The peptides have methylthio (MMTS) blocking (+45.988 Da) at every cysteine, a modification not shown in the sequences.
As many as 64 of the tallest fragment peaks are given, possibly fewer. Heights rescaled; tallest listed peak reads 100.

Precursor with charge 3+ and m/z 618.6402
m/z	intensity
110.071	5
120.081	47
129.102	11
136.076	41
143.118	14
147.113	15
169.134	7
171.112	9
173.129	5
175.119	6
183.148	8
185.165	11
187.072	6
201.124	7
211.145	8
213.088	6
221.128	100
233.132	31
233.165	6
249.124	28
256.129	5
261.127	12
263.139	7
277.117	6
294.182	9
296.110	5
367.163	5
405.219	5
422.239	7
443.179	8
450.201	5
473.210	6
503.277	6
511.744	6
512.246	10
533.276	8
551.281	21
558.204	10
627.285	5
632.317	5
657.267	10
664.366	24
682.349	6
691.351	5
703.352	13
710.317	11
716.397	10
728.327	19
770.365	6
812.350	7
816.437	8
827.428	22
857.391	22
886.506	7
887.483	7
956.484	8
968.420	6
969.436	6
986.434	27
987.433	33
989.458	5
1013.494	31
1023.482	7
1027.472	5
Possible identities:
* M(ox)LPDPGTLGEYIEQFK (0.99)
Modifications: oxidation on M1 | Molecular formula: C84H128N18O27S | Calculated mass: 1852.8917 Da | Bonds covered: 12 of 15 | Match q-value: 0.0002 | Neutral mass: 1852.899 Da
Ion assignments: 120.081: imm(F); 129.102: y1-H2O+; 136.076: imm(Y); 143.118: int. LG-CO; 147.113: y1+; 171.112: int. LG; 183.148: int. LP-CO; 187.072: int. GE; 211.145: int. LP; 213.088: int. PD; 233.132: a2+; 256.129: int. PGT; 261.127: b2+; 294.182: y2+; 367.163: int. PDPG; 405.219: y3-NH3+; 422.239: y3+; 473.210: b4+; 533.276: y4-H2O+; 551.281: y4+; 627.285: b6+; 664.366: y5+; 682.349: y12-H2O++; 691.351: y12++; 710.317: b7-H2O+; 728.327: b7+; 827.428: y6+; 956.484: y7+; 1013.494: y8+; 1027.472: b10+
Apparently also in the isolation window: TFESLVDFCK, charge 2, m/z 617.78; its peaks: 249.124: b2+; 296.110: y2+; 443.179: y3+; 558.204: y4+; 857.391: y7+; 986.434: y8+

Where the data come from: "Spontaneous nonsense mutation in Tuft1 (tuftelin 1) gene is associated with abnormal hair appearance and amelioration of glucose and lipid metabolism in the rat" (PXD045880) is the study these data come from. The sample was obtained from Rattus norvegicus. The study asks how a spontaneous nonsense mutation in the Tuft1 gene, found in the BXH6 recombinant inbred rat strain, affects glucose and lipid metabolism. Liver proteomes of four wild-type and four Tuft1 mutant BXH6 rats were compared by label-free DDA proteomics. Sample conditions: strain: BXH6 recombinant inbred; material: liver; genotype: wild type. Proteolysis was carried out with trypsin. Note that the data were acquired on Orbitrap Exploris 480 with HCD fragmentation.